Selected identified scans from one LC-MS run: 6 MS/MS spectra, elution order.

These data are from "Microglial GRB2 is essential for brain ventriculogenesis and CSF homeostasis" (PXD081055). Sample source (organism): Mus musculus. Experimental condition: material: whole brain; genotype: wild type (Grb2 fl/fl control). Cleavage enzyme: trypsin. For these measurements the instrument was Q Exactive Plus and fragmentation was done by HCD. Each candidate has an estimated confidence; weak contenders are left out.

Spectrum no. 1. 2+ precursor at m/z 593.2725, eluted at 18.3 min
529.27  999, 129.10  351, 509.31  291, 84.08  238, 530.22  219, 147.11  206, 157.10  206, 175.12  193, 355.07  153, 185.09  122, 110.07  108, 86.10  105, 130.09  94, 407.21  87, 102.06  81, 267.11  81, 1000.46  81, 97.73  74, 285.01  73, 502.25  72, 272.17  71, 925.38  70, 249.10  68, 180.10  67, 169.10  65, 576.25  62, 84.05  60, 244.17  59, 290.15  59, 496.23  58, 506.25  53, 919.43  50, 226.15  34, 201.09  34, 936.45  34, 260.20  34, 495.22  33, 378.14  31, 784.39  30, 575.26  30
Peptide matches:
1. EHEQADSEIK 90%
Share of listed intensity explained: 31%
Fragment assignments:
ion	m/z
y1	147.11
y2	260.20
y8	919.43
b2	267.11
y1-H2O	129.10
y1-NH3	130.09
b2-H2O	249.10
b3-H2O	378.14
a1	102.06
E-H2O immonium	84.05
K-NH3 immonium	84.08
L/I immonium	86.10
H immonium	110.07

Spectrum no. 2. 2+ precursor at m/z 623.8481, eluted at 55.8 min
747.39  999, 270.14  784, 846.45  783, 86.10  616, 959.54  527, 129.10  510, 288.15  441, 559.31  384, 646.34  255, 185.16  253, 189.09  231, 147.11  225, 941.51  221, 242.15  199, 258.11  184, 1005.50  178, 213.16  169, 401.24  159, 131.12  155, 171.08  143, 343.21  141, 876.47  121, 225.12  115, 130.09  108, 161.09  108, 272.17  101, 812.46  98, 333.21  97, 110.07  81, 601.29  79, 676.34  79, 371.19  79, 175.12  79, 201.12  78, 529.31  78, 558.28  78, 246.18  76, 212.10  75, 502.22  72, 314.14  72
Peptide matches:
1. TSVIVTSPESVK 99%
Share of listed intensity explained: 76%
Fragment assignments:
ion	m/z
y1	147.11
y2	246.18
y3	333.21
y5	559.31
y6	646.34
y7	747.39
y8	846.45
y9	959.54
b2	189.09
b3	288.15
b4	401.24
y1-H2O	129.10
y1-NH3	130.09
b2-H2O	171.08
b3-H2O	270.14
a2	161.09
VI-CO internal	185.16
VT internal	201.12
VI internal	213.16
SPE internal	314.14
L/I immonium	86.10
Likely also present: LQESLM[Oxidation]SVAPR, 2+, precursor 623.83. Ions: y1 175.12, b2 242.15, y2 272.17, y3 343.21, b3 371.19, y5 529.31, y6 676.34, y9 1005.50

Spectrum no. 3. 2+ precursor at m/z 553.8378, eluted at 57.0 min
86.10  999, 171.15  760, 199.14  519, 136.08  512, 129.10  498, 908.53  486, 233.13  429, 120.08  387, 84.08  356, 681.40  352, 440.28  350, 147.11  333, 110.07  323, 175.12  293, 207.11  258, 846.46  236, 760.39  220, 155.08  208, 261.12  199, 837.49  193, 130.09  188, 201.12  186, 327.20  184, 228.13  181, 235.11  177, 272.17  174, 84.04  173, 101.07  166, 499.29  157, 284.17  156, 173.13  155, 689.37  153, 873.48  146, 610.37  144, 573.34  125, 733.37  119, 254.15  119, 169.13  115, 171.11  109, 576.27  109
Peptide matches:
1. VVAGVAAALAHK 99%
Share of listed intensity explained: 53%
Fragment assignments:
ion	m/z
y1	147.11
y2	284.17
y6	610.37
y7	681.40
y9	837.49
y10	908.53
b2	199.14
b4	327.20
y1-H2O	129.10
y1-NH3	130.09
a2	171.15
VA internal	171.11
VAG internal	228.13
K-NH3 immonium	84.08
L/I immonium	86.10
H immonium	110.07

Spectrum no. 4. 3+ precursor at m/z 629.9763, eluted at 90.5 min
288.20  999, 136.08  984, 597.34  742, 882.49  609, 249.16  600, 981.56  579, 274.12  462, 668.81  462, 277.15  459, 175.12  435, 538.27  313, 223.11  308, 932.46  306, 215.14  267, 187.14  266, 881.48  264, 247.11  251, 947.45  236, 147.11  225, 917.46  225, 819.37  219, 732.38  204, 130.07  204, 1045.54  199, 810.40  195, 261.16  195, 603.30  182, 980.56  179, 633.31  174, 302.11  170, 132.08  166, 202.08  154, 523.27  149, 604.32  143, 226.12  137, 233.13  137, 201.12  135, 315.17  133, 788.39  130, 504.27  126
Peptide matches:
1. FQNPQAEGVNAVEDEIK 90%
Share of listed intensity explained: 8%
Fragment assignments:
ion	m/z
y1	147.11
y4	504.27
y5	633.31
y6	732.38
y8	917.46

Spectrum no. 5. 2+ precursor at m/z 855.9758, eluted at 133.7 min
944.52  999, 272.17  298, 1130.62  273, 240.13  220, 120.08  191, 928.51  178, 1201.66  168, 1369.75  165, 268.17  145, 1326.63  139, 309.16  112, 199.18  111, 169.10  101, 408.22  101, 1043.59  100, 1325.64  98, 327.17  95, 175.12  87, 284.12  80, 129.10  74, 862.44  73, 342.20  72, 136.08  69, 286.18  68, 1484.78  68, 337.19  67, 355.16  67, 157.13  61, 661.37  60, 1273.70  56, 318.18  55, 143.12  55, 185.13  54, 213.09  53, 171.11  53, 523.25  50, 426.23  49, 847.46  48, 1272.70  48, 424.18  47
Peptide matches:
1. ILDPAASVPSVFIEPR 99%
Share of listed intensity explained: 68%
Fragment assignments:
ion	m/z
y1	175.12
y2	272.17
y5	661.37
y8	944.52
y9	1043.59
y10	1130.62
y11	1201.66
y12	1272.70
y13	1369.75
y14	1484.78
b3	342.20
a2	199.18
PA internal	169.10
DP internal	213.09
PAA internal	240.13
DPA internal	284.12
PAAS internal	327.17
DPAA internal	355.16
PAASV internal	426.23
F immonium	120.08
y12 13C	1273.70

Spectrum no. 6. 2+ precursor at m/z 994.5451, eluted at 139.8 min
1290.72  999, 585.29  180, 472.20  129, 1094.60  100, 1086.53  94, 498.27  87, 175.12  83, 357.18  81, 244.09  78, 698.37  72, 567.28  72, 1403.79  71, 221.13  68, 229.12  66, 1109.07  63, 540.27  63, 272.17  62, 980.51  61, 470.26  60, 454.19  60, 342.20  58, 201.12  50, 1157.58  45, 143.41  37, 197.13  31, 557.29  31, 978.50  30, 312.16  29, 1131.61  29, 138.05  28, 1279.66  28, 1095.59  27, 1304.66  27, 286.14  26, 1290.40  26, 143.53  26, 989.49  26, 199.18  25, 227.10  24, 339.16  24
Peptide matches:
1. DAGLDLLPVVPPANGVEGVR 90%
Share of listed intensity explained: 73%
Fragment assignments:
ion	m/z
y1	175.12
y10^2	498.27
y11	1094.60
y13	1290.72
y14	1403.79
b3	244.09
b4	357.18
b5	472.20
b6	585.29
b7	698.37
y10-NH3	978.50
b4-H2O	339.16
b5-H2O	454.19
b6-H2O	567.28
a6	557.29
PV internal	197.13
LD-CO internal	201.12
LD internal	229.12
GLD internal	286.14
LDL internal	342.20